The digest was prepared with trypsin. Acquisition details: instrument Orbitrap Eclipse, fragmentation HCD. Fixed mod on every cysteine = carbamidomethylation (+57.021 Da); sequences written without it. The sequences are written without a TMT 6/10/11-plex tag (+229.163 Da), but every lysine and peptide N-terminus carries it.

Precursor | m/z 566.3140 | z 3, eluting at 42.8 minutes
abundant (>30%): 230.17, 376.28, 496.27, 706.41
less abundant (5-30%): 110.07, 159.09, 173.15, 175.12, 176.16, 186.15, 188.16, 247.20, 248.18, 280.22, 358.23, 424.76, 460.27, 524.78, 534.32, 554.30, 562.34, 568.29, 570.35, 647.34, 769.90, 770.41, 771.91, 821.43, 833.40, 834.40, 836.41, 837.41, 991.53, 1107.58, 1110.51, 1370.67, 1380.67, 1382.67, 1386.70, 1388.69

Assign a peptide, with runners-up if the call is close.
KCEDGSWK
Reliability: 0.99

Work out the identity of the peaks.
159.09  immonium W
230.17  cleaved tag
376.28  y1
496.27  b4^2+
524.78  b5^2+
568.29  b6^2+
706.41  y4
821.43  y5
991.53  b4
1110.51  y7

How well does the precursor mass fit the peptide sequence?
That is an error of -1.2 ppm, since the calculated m/z is 566.3147.

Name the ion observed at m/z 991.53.
The signal at m/z 991.53 corresponds to b4, namely the first 4 residues (KCED), charge 1+.

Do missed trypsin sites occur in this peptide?
It contains 1, located after K1.